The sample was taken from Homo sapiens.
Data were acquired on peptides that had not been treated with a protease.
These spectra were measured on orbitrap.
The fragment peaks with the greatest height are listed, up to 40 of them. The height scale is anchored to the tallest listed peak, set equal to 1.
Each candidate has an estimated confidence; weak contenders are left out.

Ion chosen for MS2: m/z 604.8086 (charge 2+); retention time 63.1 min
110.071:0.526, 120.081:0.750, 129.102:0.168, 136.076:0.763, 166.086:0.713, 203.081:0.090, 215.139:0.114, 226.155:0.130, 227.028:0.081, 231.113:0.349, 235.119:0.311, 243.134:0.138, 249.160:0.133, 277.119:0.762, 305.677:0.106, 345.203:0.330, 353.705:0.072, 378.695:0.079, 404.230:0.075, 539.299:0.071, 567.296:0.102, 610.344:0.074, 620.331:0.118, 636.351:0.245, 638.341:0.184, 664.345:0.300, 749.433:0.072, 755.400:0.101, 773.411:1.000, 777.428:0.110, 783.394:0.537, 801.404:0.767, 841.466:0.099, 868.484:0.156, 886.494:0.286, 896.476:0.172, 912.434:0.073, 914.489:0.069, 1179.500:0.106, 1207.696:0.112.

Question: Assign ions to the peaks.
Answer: 166.086 [y(1)], 235.119 [b(2)], 638.341 [b(6)], 801.404 [b(7)], 914.489 [b(8)], 277.119 [y(2)-H2O], 345.203 [b(3)-H2O], 620.331 [b(6)-H2O], 783.394 [b(7)-H2O], 896.476 [b(8)-H2O], 610.344 [a(6)], 773.411 [a(7)], 886.494 [a(8)], 215.139 [internal-IE-CO], 226.155 [internal-PK], 243.134 [internal-IE], 404.230 [internal-KGFA], 664.345 [internal-PKGFAY], 110.071 [imm(H)], 120.081 [imm(F)], 136.076 [imm(Y)]

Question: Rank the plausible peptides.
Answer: HPKGFAYIEF
Reliability: almost certain, 99%

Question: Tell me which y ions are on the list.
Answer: y1.

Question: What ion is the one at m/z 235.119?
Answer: The annotation at m/z 235.119 is b(2), which stands for the first 2 residues (HP), charge 1+.

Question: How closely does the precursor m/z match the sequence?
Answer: With a calculated m/z of 604.8086, the error comes to 0.0 ppm.